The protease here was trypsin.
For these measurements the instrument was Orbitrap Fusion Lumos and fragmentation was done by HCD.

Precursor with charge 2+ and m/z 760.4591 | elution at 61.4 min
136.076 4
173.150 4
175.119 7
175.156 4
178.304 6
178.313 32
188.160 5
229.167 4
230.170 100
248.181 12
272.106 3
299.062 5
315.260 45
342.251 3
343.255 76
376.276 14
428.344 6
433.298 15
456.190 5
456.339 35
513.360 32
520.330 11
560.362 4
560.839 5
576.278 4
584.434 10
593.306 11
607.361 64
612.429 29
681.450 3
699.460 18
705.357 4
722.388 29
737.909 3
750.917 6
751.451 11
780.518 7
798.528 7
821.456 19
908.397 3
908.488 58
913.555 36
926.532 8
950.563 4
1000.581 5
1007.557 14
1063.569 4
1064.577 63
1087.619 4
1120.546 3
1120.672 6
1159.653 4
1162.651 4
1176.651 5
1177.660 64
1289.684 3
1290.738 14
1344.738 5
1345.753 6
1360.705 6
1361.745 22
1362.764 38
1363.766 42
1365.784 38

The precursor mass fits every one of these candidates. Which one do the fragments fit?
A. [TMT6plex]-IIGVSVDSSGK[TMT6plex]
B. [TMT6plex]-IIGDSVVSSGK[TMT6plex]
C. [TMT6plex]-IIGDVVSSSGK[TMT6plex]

Final answer: A, [TMT6plex]-IIGVSVDSSGK[TMT6plex]. Matches among the b and y ions: 19 for A, 13 for B and 13 for C.

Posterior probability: 99%
Ion assignments: intact tag = 230.17 | a1 = 315.26 | b1 = 343.26 | y1 = 376.28 | a2 = 428.34 | y2 = 433.30 | b2 = 456.34 | b3 = 513.36 | y3 = 520.33 | a4 = 584.43 | y4 = 607.36 | b4 = 612.43 | b5-18 = 681.45 | b5 = 699.46 | y5-17 = 705.36 | y5 = 722.39 | parent-18^2+ = 751.45 | b6-18 = 780.52 | b6 = 798.53 | y6 = 821.46 | y7 = 908.49 | b7 = 913.56 | b8 = 1000.58 | y8 = 1007.56 | y9 = 1064.58 | b9 = 1087.62 | y10-18 = 1159.65 | y10 = 1177.66